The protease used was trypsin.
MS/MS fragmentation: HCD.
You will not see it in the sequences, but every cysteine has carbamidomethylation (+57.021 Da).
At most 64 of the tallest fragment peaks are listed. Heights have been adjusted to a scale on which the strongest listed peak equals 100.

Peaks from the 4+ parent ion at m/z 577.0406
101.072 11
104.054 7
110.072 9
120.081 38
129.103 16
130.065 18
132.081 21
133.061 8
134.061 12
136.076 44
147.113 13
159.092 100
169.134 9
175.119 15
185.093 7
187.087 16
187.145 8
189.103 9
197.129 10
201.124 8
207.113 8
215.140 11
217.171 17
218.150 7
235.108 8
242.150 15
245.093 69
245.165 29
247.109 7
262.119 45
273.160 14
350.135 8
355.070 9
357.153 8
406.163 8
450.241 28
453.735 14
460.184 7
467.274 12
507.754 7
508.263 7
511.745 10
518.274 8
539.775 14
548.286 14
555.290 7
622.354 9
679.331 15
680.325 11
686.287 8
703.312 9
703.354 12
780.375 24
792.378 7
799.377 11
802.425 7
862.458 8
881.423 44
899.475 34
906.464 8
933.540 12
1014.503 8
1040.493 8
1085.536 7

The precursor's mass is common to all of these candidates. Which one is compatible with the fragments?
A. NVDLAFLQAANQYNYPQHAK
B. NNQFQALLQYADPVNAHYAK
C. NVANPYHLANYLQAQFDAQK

B
Matches among the b and y ions: 2 for A, 12 for B and 1 for C.

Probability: 0.99
What each peak is: 147.11 y1; 218.15 y2; 518.27 y4; 703.35 y6; 802.43 y7; 899.48 y8; 450.24 y8²⁺; 1014.50 y9; 507.75 y9²⁺; 1085.54 y10; 357.15 b3; 703.31 b6; 129.10 y1-H2O; 201.12 y2-NH3; 680.33 y12-NH3²⁺; 686.29 b6-NH3; 799.38 b7-NH3; 350.14 int. YAD; 101.07 imm. Q; 110.07 imm. H; 120.08 imm. F; 136.08 imm. Y